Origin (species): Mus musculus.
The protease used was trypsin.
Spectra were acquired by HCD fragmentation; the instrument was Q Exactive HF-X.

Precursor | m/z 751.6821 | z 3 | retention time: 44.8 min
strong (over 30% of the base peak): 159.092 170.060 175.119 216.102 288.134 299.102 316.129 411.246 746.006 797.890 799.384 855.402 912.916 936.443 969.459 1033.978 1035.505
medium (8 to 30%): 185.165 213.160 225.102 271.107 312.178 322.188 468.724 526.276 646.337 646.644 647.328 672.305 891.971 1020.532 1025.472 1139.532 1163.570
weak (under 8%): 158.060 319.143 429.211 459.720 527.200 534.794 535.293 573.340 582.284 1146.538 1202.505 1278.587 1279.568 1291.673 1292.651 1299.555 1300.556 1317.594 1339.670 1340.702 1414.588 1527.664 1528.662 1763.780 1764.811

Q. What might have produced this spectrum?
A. WELDDSSEKQVHSWDVHR (prob. 0.99)

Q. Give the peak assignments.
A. y1 = 175.12, y2 = 312.18, y3 = 411.25, y4 = 526.28, y6 = 799.38, y7 = 936.44, y7^2 = 468.72, y8 = 1035.51, y9 = 1163.57, y9^2 = 582.28, y10 = 1291.67, y10^2 = 646.34, y13^2 = 797.89, y14^2 = 855.40, y15^2 = 912.92, y16^2 = 969.46, y16^3 = 646.64, y17^2 = 1033.98, b2 = 316.13, b3 = 429.21, b11 = 1317.59, y7-18^2 = 459.72, y9-17 = 1146.54, y17-17^2 = 1025.47, a2 = 288.13, parent-17^3 = 746.01, imm(W) = 159.09